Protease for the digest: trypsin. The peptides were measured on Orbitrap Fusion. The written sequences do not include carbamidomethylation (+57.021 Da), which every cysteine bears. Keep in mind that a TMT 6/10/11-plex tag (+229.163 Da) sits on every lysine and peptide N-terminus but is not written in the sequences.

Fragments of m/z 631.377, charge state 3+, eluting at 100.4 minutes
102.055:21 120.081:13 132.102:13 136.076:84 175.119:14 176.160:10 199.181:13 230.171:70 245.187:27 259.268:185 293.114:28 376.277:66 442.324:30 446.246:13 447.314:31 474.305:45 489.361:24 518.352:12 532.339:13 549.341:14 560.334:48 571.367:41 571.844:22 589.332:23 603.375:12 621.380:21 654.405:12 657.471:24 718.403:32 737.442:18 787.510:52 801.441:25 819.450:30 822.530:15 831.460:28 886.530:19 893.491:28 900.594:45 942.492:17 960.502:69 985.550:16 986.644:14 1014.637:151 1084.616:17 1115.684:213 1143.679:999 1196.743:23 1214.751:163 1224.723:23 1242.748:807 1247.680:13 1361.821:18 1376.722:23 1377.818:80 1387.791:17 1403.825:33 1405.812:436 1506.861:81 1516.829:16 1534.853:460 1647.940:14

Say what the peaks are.
m/z 132.102: y1
m/z 245.187: y2
m/z 787.510: b3
m/z 900.594: b4
m/z 1014.637: b5
m/z 1143.679: b6
m/z 1242.748: b7
m/z 1405.812: b8
m/z 1534.853: b9
m/z 1647.940: b10
m/z 1387.791: b8-H2O
m/z 986.644: a5
m/z 1115.684: a6
m/z 1214.751: a7
m/z 1377.818: a8
m/z 1506.861: a9
m/z 293.114: internal-YE
m/z 102.055: imm. E
m/z 136.076: imm. Y
m/z 230.171: cleaved tag

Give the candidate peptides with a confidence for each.
AKELNEVYELLL
Posterior probability: 99%
Lower-ranked matches: none in contention